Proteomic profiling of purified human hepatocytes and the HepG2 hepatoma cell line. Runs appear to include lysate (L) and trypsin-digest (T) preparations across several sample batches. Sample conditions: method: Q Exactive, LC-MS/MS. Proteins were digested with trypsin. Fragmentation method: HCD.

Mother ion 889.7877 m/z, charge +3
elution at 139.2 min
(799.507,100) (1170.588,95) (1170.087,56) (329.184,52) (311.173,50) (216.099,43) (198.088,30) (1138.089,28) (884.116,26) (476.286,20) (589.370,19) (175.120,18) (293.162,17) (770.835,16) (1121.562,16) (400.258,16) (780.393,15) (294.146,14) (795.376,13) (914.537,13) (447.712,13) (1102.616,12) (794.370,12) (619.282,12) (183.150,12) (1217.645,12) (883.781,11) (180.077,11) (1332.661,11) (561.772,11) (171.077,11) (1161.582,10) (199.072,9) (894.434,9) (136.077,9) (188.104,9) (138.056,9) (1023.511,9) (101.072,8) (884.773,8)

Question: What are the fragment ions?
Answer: 175.120: y1 +R, 476.286: y4 +STI, 589.370: y5 +L, 799.507: y7 +PI, 400.258: y7++, 914.537: y8 +D, 1102.616: y10 +ST, 1217.645: y11 +D, 1332.661: y12 +D, 1121.562: y20++, 1170.087: y21++ +P, 780.393: y21+++, 216.099: b2 +QS, 329.184: b3 +L, 1138.089: y21-CH4SO++, 1161.582: y21-NH3++, 198.088: b2-H2O, 199.072: b2-NH3, 311.173: b3-H2O, 101.072: a1, 188.104: a2, 883.781: prec-H2O+++, 884.116: prec-NH3+++, 1170.588: y21++ isotope

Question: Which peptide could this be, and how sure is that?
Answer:
  QSLPPVTTHNM[+15.9949]IDDSTDPILSTIR (0.99)